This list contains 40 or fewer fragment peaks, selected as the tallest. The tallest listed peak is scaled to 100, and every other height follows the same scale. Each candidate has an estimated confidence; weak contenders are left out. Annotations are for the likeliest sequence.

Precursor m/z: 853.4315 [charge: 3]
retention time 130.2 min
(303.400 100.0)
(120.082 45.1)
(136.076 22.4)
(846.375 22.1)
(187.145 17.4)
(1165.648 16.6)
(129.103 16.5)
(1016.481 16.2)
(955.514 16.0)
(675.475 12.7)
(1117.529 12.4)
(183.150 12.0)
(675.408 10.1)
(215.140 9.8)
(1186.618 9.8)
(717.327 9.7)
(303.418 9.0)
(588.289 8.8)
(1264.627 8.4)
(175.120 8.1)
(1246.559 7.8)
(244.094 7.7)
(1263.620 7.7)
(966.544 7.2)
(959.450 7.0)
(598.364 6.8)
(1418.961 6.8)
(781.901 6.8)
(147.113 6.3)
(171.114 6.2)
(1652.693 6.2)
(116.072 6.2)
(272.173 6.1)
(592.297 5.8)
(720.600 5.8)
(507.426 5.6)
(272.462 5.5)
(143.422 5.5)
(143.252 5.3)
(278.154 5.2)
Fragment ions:
  120.082 imm. F
  846.375 y7
  1165.648 b10
  1016.481 y9
  955.514 b8
  1117.529 y10
  717.327 y6
  588.289 y5
  175.120 y1
  1246.559 y11
  959.450 y8
  598.364 b5
Candidates, best first:
#1 KIDLQEIDPIFETGLEENNANR 99%
Error: +2.6 ppm | Backbone bonds with an ion: 11 of 21 | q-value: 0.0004 | Protein: TP53-regulated inhibitor of apoptosis 1 (Triap1, A1ZAX2) | Taxon: Drosophila melanogaster | Measured neutral mass: 2557.273 Da

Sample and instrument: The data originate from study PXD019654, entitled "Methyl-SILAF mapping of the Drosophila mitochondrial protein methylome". Organism(s): Drosophila melanogaster. Enzyme used for proteolysis: trypsin. How were the ions fragmented? By HCD.